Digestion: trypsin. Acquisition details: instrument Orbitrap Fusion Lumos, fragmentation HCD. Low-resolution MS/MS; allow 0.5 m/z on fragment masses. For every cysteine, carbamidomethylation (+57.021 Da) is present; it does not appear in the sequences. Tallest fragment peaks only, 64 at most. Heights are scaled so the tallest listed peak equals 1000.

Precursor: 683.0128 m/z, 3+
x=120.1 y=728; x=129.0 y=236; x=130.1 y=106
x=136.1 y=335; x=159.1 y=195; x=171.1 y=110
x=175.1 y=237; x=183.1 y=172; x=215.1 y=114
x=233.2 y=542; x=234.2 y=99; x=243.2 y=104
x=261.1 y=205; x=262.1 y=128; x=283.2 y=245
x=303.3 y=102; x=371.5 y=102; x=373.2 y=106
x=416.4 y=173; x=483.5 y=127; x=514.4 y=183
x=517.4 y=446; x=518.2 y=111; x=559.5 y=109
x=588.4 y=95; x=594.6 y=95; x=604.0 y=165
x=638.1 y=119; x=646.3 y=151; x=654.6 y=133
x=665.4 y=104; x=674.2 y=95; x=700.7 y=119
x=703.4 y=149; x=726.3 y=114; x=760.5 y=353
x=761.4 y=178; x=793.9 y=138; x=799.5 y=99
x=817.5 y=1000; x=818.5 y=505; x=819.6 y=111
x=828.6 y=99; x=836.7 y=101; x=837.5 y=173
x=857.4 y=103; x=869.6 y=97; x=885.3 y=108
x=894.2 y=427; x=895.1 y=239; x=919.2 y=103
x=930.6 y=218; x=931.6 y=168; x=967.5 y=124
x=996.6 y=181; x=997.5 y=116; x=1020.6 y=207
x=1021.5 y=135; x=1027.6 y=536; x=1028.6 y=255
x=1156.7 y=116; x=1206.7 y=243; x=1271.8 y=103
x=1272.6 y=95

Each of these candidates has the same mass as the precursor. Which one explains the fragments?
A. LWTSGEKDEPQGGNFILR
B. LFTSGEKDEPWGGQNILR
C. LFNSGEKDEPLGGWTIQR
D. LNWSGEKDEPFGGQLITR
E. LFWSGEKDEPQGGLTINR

C, peptide LFNSGEKDEPLGGWTIQR.

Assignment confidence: 0.99
Peaks accounted for: Imm-F = 120.1, Imm-W = 159.1, y1 = 175.1, a2 = 233.2, b2-H2O = 243.2, b2 = 261.1, y2 = 303.3, y3 = 416.4, y9++ = 514.4, y4 = 517.4, y4 isotope = 518.2, b10++ = 559.5, y12++ = 700.7, y5 = 703.4, y6 = 760.5, y6 isotope = 761.4, y7-H2O = 799.5, y7 = 817.5, y7 isotope = 818.5, y16++ = 894.2, y8 = 930.6, y17++ = 967.5, b9 = 1020.6, b9 isotope = 1021.5, y9 = 1027.6, y9 isotope = 1028.6, y10 = 1156.7, y11 = 1271.8, y11 isotope = 1272.6